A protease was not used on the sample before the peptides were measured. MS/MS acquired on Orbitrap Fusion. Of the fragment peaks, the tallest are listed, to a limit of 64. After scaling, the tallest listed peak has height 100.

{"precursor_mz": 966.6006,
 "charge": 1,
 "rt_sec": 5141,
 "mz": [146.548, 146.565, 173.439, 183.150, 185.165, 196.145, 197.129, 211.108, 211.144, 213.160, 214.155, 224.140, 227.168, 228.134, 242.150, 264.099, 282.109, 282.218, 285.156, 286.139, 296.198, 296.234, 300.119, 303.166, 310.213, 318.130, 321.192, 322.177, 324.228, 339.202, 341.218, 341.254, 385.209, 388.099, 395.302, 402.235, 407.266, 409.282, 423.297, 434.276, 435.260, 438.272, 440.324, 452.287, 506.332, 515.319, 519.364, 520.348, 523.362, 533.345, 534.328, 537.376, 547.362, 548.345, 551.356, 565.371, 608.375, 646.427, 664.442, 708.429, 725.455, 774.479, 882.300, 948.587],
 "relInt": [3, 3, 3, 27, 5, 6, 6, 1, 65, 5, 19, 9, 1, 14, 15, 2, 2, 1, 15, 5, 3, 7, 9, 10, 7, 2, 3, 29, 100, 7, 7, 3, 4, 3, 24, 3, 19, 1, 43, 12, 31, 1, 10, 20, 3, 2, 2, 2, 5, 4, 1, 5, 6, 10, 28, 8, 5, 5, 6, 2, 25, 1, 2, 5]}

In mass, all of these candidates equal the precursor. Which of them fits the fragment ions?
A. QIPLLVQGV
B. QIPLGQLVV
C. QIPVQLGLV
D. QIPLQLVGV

The answer is A, QIPLLVQGV. Matched b and y ion counts: 9 for A, 5 for B, 4 for C and 5 for D.

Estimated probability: 99%
Annotation: 303.166 [y3 +QGV] | 402.235 [y4 +V] | 515.319 [y5 +L] | 725.455 [y7 +PL] | 242.150 [b2 +QI] | 339.202 [b3 +P] | 452.287 [b4 +L] | 565.371 [b5 +L] | 664.442 [b6 +V] | 285.156 [y3-H2O] | 385.209 [y4-NH3] | 708.429 [y7-NH3] | 434.276 [b4-H2O] | 435.260 [b4-NH3] | 547.362 [b5-H2O] | 548.345 [b5-NH3] | 646.427 [b6-H2O] | 214.155 [a2] | 537.376 [a5] | 948.587 [p-H2O] | 324.228 [int IPL] | 341.218 [int LVQ] | 423.297 [int PLLV] | 551.356 [int PLLVQ] | 608.375 [int PLLVQG]